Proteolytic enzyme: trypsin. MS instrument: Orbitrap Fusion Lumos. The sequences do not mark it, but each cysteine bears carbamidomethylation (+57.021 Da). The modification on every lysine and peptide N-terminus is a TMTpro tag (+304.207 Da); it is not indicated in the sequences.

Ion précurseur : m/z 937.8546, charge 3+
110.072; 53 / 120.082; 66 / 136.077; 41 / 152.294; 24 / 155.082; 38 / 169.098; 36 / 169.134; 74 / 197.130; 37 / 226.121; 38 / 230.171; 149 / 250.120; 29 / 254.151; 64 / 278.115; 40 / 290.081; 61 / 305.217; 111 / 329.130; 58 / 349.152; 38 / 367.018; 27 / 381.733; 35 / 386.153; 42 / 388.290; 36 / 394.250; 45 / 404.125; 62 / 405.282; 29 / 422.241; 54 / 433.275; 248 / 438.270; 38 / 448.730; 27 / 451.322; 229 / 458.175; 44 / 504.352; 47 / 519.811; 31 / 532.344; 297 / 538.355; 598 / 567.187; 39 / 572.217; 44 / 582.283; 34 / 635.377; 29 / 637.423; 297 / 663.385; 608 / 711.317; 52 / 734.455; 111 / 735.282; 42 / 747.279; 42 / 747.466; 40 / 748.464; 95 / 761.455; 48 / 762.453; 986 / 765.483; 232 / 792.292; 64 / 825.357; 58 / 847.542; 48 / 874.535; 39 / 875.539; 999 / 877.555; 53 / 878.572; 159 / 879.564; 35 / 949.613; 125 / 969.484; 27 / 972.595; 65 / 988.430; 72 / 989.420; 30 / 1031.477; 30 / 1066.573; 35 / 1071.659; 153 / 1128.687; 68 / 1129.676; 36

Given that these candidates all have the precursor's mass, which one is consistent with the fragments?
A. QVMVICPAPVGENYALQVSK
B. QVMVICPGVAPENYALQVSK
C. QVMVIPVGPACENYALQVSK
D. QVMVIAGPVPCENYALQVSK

Which one? C, QVMVIPVGPACENYALQVSK.

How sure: 0.99
Fragment ions: 136.077 (imm Y), 155.082 (internal-GP), 169.098 (internal-PA), 169.134 (internal-PV-CO), 197.130 (internal-PV), 226.121 (internal-GPA), 250.120 (internal-NY-CO), 254.151 (internal-PVG), 278.115 (internal-NY), 290.081 (internal-CE), 305.217 (whole tag), 329.130 (internal-PAC), 349.152 (internal-NYA), 386.153 (internal-GPAC), 404.125 (internal-CEN), 405.282 (a_1), 422.241 (internal-PVGPA), 433.275 (b_1), 451.322 (y_1), 458.175 (internal-PACE), 504.352 (a_2), 532.344 (b_2), 538.355 (y_2), 567.187 (internal-CENY), 572.217 (internal-PACEN), 637.423 (y_3), 663.385 (b_3), 734.455 (a_4), 735.282 (internal-PACENY), 747.466 (y_4-H2O), 748.464 (y_4-NH3), 762.453 (b_4), 765.483 (y_4), 847.542 (a_5), 875.539 (b_5), 878.572 (y_5), 949.613 (y_6), 972.595 (b_6), 1066.573 (y_17-NH3^2), 1071.659 (b_7), 1128.687 (b_8)